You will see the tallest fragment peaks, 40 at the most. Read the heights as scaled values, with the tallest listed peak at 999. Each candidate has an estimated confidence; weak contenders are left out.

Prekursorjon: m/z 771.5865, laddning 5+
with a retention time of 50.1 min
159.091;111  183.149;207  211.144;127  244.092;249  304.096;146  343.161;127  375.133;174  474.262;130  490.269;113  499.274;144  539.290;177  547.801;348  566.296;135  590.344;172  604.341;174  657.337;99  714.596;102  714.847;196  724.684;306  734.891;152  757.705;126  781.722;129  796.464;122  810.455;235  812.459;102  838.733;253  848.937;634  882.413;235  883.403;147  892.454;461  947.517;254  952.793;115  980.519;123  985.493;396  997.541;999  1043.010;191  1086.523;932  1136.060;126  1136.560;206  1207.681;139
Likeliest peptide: FPGIRLLSN(+0.98)PLMGDAVSDWSPMHEAAIHGHQLSLR
Estimated probability: 70%
Could also be: FPGIRLLSNPLMGDAVSDWSPMHEAAIHGHQLSLR at M+1 [20%]
Protein's organism: Homo sapiens
Observed mass: 3852.896 Da
Fragment annotation, assuming the first: y19^2 1086.523; y15^2 848.937; y16^2 892.454; y17^2 985.493; y19^3 724.684; y8 947.517; y23^3 838.733; internal GDA 244.092; y24^3 882.413; y7 810.455; internal PL-CO 183.149; y20^2+i 1136.560; y18^2 1043.010; internal MGDA 375.133; y13^2 734.891; internal MGD 304.096; y15^3 566.296; y8^2 474.262; internal GDAV 343.161; internal PL 211.144; y20^3 757.705; y20^2 1136.060; y13^3 490.269; W immonium 159.091; y17^3 657.337

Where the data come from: Organism of origin: Homo sapiens. Fragmentation was done with HCD.